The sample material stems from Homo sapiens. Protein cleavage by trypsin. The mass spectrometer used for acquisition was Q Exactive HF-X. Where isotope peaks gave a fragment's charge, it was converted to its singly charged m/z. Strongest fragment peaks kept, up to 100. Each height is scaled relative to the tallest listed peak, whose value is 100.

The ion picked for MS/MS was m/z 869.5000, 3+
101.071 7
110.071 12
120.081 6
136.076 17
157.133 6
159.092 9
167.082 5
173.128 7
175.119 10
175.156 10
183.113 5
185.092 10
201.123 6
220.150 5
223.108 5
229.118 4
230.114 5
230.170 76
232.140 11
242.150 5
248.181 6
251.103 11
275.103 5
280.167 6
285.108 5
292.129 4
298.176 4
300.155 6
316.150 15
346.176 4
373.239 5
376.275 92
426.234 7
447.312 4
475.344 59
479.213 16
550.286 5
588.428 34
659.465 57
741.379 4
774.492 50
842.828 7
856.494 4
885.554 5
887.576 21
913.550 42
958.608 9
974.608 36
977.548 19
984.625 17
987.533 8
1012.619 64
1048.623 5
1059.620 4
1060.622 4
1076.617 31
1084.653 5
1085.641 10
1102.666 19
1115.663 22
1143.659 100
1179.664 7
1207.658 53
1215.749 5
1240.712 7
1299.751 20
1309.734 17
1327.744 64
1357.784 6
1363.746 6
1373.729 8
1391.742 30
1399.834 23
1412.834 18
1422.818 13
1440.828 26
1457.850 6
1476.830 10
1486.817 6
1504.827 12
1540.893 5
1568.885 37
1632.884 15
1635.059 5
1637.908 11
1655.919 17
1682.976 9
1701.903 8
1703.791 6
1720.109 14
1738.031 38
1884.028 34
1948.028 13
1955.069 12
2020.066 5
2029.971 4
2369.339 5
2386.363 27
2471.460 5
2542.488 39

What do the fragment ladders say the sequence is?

The precursor sits at m/z 869.5000 with charge 3+, so the neutral mass is 2605.478 Da.

Reading the y ions from the C-terminus, with water plus a proton (19.018) as the start:
y1 376.275: +357.257 = K(+229.16)
y2 475.344: +99.069 = V
y3 588.428: +113.084 = L/I
y4 659.465: +71.037 = A
y5 774.492: +115.027 = D
y6 887.576: +113.084 = L/I
y7 974.608: +87.032 = S
y8 1102.666: +128.058 = Q
y9 1215.749: +113.083 = L/I
y11 1399.834: +184.085 = a gap consistent with P + S
Taking the last y ion from MH+ leaves 1206.65 = a gap of unknown composition

Beginning at a proton (1.007), read the b ions from the N-terminus:
b? 977.548: +976.541 = a gap of unknown composition
b? 1076.617: +99.069 = V
b? 1207.658: +131.041 = M
b? 1391.742: +184.084 = a gap consistent with P + S
b? 1504.827: +113.085 = L/I
b? 1632.884: +128.057 = Q
b? 1948.028: +315.144 = a gap of unknown composition

Reading, N- to C-terminus: [976.541]VM[184.084]LQSLDALVK(tmt) (unresolved stretches are given as masses). L is written for L/I.

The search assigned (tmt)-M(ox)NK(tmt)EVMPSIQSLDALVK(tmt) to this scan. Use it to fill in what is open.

976.541 Da is (tmt)-M(ox)NK(tmt)E, whose residues add up to 976.542.
184.084 Da is PS, whose residues add up to 184.085.
The whole peptide comes to 2605.479 Da, against 2605.478 measured.

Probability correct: 0.98
Assignments: 1143.659 b6-CH4SO, 376.275 y1, 230.170 whole tag, 1012.619 b5-CH4SO, 1327.744 b8-CH4SO, 475.344 y2, 659.465 y4, 1207.658 b6, 774.492 y5, 913.550 b4-CH4SO, 1568.885 b10-CH4SO, 974.608 y7, 1884.028 b13-CH4SO, 588.428 y3, 1076.617 b5, 1391.742 b8, 1440.828 b9-CH4SO, 1399.834 y11, 887.576 y6, 977.548 b4, 1102.666 y8, 1655.919 b11-CH4SO, 1632.884 b10, 316.150 int. SLD, 1948.028 b13, 1955.069 b14-CH4SO, 1504.827 b9, 1085.641 y8-NH3, 1476.830 a9, 1373.729 b8-H2O, 1701.903 b11-H2O, 1240.712 b7-CH4SO, 1179.664 a6, 426.234 int. PSIQ, 101.071 imm(Q), 280.167 int. PSI-H2O, 1486.817 b9-H2O, 300.155 int. LDA, 1363.746 a8, 1084.653 y8-H2O, 1048.623 a5, 1215.749 y9, 298.176 int. PSI